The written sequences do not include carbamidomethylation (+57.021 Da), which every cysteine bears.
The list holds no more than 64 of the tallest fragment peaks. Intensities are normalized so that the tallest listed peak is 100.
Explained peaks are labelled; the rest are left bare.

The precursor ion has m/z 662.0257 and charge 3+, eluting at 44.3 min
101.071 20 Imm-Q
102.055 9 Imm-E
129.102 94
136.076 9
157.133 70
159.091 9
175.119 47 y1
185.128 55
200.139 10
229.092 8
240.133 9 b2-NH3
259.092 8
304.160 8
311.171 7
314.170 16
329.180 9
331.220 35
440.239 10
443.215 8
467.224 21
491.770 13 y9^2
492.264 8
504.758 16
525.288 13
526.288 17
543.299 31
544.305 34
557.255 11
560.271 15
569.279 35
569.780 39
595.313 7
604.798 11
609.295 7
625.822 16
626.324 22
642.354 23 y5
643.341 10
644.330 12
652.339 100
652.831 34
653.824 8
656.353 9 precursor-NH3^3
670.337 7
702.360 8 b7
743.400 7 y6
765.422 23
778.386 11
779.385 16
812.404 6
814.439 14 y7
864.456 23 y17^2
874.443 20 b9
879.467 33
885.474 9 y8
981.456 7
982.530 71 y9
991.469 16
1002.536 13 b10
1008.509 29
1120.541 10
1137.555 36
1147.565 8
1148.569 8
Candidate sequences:
#1 KQSGGIMTAKPAATPEIQR (confident)
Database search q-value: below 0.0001
Organism: Bacteroides intestinalis
Residues the ladder does not order: K1-Q2, S3-M7, T8-A9, P15-Q18

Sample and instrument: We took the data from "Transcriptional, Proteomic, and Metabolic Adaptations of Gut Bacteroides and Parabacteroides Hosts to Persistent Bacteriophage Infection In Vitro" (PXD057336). Enzyme used for proteolysis: trypsin. MS/MS on Orbitrap Exploris 480, fragmentation by HCD.